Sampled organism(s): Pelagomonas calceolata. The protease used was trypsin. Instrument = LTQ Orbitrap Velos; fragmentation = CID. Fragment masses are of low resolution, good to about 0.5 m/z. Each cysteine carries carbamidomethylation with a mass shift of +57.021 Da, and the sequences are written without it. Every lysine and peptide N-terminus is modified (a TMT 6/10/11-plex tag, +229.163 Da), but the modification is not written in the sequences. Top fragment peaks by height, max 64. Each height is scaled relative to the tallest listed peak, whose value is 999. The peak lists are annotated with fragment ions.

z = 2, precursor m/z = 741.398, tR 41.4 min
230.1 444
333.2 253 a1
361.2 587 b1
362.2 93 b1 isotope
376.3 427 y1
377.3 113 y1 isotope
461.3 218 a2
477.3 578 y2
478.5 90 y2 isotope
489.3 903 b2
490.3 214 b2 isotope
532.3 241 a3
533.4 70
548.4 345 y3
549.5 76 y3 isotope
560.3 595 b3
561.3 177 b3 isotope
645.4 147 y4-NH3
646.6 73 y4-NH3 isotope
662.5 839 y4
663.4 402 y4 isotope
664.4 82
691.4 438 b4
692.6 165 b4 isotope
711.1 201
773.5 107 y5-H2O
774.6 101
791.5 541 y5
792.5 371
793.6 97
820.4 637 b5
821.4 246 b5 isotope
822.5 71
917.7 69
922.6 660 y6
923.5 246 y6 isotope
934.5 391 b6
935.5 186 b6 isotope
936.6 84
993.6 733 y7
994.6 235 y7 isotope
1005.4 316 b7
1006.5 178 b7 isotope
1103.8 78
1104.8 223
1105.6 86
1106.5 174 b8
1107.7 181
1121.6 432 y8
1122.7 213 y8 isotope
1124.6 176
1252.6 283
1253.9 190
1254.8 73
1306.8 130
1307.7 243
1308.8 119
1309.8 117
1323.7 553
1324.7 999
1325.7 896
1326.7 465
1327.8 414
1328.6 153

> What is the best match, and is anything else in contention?
MQAMENATK (99%)

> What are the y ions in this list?
y1, y2, y3, y4, y5, y6, y7 and y8.

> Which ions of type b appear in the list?
b1, b2, b3, b4, b5, b6, b7 and b8.

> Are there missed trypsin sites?
No missed cleavages.